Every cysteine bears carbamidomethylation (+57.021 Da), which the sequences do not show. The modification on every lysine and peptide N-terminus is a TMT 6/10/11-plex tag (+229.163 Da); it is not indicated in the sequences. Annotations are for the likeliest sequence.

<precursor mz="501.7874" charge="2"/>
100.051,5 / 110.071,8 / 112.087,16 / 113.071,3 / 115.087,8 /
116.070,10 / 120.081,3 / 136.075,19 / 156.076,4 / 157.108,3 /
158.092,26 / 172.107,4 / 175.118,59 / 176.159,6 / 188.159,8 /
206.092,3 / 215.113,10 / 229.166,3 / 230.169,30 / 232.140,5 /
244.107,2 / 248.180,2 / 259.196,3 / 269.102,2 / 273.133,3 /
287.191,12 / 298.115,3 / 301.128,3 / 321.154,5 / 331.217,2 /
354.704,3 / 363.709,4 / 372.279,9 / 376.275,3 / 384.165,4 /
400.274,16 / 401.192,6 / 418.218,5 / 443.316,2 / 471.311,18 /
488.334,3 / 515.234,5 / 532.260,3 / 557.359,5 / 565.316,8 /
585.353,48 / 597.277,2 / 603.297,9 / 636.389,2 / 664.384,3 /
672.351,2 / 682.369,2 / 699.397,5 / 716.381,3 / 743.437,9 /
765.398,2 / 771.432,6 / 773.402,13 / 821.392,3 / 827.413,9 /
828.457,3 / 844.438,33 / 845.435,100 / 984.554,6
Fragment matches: 175.12 -> y1, 585.35 -> b4, 230.17 -> intact tag, 158.09 -> y1-NH3, 471.31 -> b3, 112.09 -> immonium R-NH3, 400.27 -> b2, 287.19 -> b1, 215.11 -> y2-NH3, 372.28 -> a2, 743.44 -> a5, 603.30 -> y5, 771.43 -> b5, 401.19 -> y3-NH3, 557.36 -> a4, 232.14 -> y2, 515.23 -> y4-NH3, 418.22 -> y3, 828.46 -> b6, 716.38 -> y6, 259.20 -> a1, 532.26 -> y4, 157.11 -> y1-H2O, 443.32 -> a3
Assignment: GIANWGR
Conf.: almost certain
Calculated mass: 1001.5610 Da
Mass error: -0.7 ppm
Share of listed intensity explained: 50%
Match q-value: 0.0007
Protein match: Cytochrome b-c1 complex subunit 8 (NEMVEDRAFT_v1g236959, A7S636)
Organism: Nematostella vectensis
Precursor neutral mass: 1001.560 Da

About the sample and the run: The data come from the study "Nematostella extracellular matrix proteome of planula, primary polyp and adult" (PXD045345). The biological source of the sample is Nematostella vectensis. The study defines the extracellular matrix proteome (matrisome) of the sea anemone Nematostella vectensis and how it changes across life stages. Decellularized mesoglea from planula larvae (3 dpf), primary polyps (10 dpf) and adults was analysed in biological triplicates by TMT9plex quantitative proteomics with high pH fractionation. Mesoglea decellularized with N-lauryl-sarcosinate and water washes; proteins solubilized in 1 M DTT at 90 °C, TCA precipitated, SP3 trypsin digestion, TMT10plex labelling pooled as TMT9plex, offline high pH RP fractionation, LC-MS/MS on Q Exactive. Experimental condition: material: decellularized mesoglea (extracellular matrix). enzyme=trypsin. Spectra were acquired on Q Exactive.